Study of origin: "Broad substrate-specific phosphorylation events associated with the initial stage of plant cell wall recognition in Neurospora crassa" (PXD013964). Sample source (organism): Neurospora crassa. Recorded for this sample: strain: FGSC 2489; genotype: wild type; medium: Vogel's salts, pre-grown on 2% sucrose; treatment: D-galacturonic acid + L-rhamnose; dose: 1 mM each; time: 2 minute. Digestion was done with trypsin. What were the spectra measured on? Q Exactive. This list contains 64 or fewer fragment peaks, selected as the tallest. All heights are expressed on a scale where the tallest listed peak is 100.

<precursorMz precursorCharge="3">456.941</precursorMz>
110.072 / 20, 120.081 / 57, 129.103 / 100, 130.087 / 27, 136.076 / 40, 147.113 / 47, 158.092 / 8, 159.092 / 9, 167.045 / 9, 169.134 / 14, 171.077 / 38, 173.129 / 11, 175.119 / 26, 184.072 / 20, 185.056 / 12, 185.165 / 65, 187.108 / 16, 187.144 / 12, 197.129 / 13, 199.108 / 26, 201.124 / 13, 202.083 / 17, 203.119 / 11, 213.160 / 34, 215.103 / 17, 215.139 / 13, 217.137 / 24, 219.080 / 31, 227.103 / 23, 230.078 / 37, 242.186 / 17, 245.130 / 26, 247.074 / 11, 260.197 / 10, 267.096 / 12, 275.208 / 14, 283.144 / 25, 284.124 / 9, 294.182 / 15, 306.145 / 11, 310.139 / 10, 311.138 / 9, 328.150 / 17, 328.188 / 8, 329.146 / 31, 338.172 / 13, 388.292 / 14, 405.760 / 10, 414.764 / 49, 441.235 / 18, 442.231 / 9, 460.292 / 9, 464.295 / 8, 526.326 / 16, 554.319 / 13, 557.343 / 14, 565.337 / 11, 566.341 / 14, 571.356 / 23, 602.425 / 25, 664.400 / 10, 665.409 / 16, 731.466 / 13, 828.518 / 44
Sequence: NDVLVPETLLKK [99%]
PTMs: none; Elemental formula: C62H109N15O19; Theoretical neutral mass: 1367.8024 Da; Explained intensity: 39%; Backbone bonds with an ion: 9 of 11; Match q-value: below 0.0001; Protein: Large ribosomal subunit protein uL30 (rpl-7, Q7SBD5); Location: 9-20; Neutral mass: 1367.801 Da; Residues the ladder does not order: N1-D2, T8-L9
Peak annotations:
y1-18	129.103
y7^2+	414.764
y1	147.113
y7	828.518
b2	230.078
b3	329.146
y1-17	130.087
y5	602.425
int. PETL	441.235
a2	202.083
int. PET	328.150
y2	275.208
y3	388.292
y6	731.466
int. PETLL	554.319
int. PET-18	310.139
y7-18^2+	405.760
b3-18	311.138
b4	442.231
int. DVL	328.188
y8^2+	464.295